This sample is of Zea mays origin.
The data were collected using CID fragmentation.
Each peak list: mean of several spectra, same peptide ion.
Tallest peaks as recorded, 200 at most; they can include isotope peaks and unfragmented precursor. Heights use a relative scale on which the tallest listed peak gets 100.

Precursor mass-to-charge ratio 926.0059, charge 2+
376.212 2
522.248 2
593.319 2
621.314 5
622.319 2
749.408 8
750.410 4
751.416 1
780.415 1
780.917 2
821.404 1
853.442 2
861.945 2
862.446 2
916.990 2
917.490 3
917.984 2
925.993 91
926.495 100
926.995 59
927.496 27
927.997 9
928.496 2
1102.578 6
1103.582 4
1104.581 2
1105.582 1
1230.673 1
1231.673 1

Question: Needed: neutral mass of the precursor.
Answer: Neutral mass: 1849.997 Da; formula: (m/z − 1.00728) × 2.

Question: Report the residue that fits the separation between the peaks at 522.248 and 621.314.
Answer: The match is valine (V): gap 99.066, residue mass 99.068.

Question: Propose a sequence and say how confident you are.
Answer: KYTEVKPALTNMVSAAK
Probability correct: 0.99

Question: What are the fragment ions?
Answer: y4 (376.212) | b4 (522.248) | a5 (593.319) | b5 (621.314) | b5+i (622.319) | b6 (749.408) | b6+i (750.410) | b6+2i (751.416) | y15²⁺ (780.415) | y15²⁺+i (780.917) | y8 (821.404) | y16²⁺ (861.945) | y16²⁺+i (862.446) | prec-H2O²⁺ (916.990) | b8 (917.490) | prec²⁺ (925.993) | prec²⁺+i (926.495) | prec²⁺+2i (926.995) | prec²⁺+3i (927.496) | y11 (1102.578) | y11+i (1103.582) | y11+2i (1104.581) | y11+3i (1105.582) | y12 (1230.673) | y12+i (1231.673)

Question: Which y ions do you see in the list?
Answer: y4, y8, y11, y12, y15 and y16.